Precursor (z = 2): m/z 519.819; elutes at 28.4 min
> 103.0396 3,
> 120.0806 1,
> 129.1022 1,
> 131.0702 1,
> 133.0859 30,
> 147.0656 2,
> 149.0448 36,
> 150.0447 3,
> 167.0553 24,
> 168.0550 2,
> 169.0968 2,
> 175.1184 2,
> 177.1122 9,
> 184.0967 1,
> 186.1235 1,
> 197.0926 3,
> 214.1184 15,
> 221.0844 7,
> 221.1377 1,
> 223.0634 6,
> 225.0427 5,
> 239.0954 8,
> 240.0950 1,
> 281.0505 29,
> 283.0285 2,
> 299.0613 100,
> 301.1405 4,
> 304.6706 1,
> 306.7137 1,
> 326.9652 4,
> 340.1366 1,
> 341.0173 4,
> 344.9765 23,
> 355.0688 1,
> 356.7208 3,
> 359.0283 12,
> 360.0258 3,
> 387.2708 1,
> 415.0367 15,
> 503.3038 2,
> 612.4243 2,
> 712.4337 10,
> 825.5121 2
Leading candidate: VNIPK[Succinyl]VLR
Reliability: 90%
Other candidates: none
Modified residues: succinylation on K5
Elemental formula: C47H83N13O13
Calculated monoisotopic mass: 1037.6233 Da
Neutral mass: 1037.623 Da
Residues the ladder does not order: V1-N2, P4-K5, V6-L7
Assignments: y1 at 175.12, a2 at 186.12, b2-17 at 197.09, b2 at 214.12, y5^2 at 356.72, y3 at 387.27, y5 at 712.43, y6 at 825.51

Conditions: This one is from Mus musculus. Conditions of this sample: strain: C57BL/6; material: brain tissue; treatment: sham (saline injection); time: 3 days after surgery; extract: succinyllysine-enriched peptides. Cleavage enzyme: trypsin. Note that the data were acquired on Q Exactive HF with HCD fragmentation.